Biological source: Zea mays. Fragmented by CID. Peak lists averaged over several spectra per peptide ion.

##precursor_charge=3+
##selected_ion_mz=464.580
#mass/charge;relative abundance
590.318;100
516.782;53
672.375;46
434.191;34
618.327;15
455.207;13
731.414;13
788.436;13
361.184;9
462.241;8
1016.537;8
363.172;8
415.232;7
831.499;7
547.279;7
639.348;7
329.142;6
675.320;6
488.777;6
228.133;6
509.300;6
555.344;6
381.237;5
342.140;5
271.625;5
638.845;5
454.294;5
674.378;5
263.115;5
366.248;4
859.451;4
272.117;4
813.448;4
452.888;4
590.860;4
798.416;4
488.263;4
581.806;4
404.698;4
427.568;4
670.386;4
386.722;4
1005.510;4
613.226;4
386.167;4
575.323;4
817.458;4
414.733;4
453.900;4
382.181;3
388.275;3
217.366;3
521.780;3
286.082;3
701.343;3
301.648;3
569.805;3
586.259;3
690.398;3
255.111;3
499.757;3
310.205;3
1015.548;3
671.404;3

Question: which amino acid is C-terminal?
Arginine, written R.

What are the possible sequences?
  DPFGFRPLVMGR - 99%

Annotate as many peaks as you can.
310.205: internal PLV
342.140: b3-H2O
363.172: y3
414.733: y7^2
462.241: y4
488.263: y8^2
516.782: y9^2
575.323: y5
581.806: y10-NH3^2
590.318: y10^2
638.845: y11^2
639.348: y11^2+i
672.375: y6
1015.548: y9-NH3

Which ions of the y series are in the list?
y3, y4, y5, y6, y7, y8, y9, y10 and y11.